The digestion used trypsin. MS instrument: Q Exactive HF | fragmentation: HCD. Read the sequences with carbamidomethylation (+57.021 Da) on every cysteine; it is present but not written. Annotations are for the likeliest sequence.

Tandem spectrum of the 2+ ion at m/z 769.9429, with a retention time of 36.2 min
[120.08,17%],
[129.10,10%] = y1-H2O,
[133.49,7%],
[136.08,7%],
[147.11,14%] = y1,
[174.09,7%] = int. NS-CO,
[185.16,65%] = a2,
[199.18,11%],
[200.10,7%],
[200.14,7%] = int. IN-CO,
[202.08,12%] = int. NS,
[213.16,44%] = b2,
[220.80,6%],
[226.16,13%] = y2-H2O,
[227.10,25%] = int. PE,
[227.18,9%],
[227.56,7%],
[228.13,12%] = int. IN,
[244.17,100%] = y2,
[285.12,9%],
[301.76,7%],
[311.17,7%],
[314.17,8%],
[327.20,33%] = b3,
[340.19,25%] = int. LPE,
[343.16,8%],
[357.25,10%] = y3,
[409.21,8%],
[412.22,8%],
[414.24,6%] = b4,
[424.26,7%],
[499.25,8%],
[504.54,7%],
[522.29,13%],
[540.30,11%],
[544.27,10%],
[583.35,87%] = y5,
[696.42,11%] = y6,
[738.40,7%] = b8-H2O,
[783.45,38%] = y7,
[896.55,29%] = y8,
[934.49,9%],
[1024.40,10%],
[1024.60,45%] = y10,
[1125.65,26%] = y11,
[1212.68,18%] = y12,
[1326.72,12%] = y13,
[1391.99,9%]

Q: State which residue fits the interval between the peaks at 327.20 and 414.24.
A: The difference is 87.04, which corresponds to serine (S), residue mass 87.03.

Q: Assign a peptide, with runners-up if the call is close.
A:
#1 VINSTGALSLPEIPK: confident

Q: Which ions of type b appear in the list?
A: b2, b3 and b4.

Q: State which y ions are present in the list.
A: y1, y2, y3, y5, y6, y7, y8, y10, y11, y12 and y13.

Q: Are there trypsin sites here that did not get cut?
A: Missed cleavages: none.